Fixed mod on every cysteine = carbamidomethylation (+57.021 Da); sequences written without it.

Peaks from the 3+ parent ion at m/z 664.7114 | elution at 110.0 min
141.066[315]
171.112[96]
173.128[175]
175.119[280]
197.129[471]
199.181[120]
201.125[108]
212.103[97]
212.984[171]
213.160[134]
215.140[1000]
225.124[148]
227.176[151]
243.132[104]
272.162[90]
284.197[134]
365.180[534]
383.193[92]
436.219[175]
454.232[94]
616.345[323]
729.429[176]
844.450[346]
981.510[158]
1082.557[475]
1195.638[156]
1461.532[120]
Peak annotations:
m/z 215.140: a2
m/z 1082.557: y10
m/z 844.450: y8
m/z 616.345: y6
m/z 175.119: y1
m/z 729.429: y7
m/z 981.510: y9
m/z 1195.638: y11
m/z 227.176: int(LL)
m/z 225.124: b2-18
m/z 213.160: int(VL)
m/z 284.197: int(AVL)
m/z 199.181: int(LL-28)
m/z 243.132: b2
m/z 171.112: int(LG)
m/z 454.232: b5-18
m/z 383.193: b4-18
m/z 272.162: a3
Call: ELGTAVLLITHDLGLAAER 90%
Elemental formula: C88H150N24O28
Calculated monoisotopic mass: 1991.1051 Da
Mass error: +3.6 ppm
Share of listed intensity explained: 65%
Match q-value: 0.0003
Order not fixed by the main ion series: E1-L2, G3-L8, G14-E18

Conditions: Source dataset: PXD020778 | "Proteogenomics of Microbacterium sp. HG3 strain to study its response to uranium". Biological source: Microbacterium sp. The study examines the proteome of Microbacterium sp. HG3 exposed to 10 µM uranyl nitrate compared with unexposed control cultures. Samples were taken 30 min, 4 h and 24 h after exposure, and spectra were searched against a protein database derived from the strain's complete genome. Sample conditions: strain: HG3. Proteins were cut into peptides with trypsin. Spectrometer: Q Exactive HF.